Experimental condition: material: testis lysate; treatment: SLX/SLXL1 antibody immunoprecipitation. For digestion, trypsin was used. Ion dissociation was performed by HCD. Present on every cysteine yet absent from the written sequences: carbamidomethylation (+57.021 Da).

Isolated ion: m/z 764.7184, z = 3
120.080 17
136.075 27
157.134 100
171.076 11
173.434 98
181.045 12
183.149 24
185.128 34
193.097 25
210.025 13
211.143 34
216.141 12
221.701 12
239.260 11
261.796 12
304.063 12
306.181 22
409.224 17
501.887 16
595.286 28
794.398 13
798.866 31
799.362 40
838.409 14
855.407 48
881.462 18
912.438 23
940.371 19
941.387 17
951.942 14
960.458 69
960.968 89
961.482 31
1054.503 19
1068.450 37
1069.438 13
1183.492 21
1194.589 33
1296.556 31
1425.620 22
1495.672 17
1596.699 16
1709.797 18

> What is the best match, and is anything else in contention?
AISTPIITAQLDKDDDADYAR, 99%

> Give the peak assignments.
| m/z | ion |
|---|---|
| 136.075 | imm. Y |
| 157.134 | a2 |
| 183.149 | internal-PI-28 |
| 185.128 | b2 |
| 211.143 | internal-PI |
| 409.224 | y3 |
| 595.286 | y5 |
| 798.866 | y14^2 |
| 799.362 | y14^2 M+1 |
| 855.407 | y15^2 |
| 940.371 | y8 |
| 951.942 | y17-17^2 |
| 960.458 | y17^2 |
| 960.968 | y17^2 M+1 |
| 1054.503 | y19^2 |
| 1068.450 | y9 |
| 1183.492 | y10 |
| 1296.556 | y11 |
| 1495.672 | y13 |
| 1596.699 | y14 |
| 1709.797 | y15 |

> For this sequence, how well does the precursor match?
The m/z calculates to 764.7166, so the error is +2.3 ppm.

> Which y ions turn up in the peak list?
y3, y5, y8, y9, y10, y11, y13, y14, y15, y17 and y19.

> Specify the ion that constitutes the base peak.
The ion a2 accounts for m/z 157.134: the first 2 residues (AI), charge 1+, minus CO.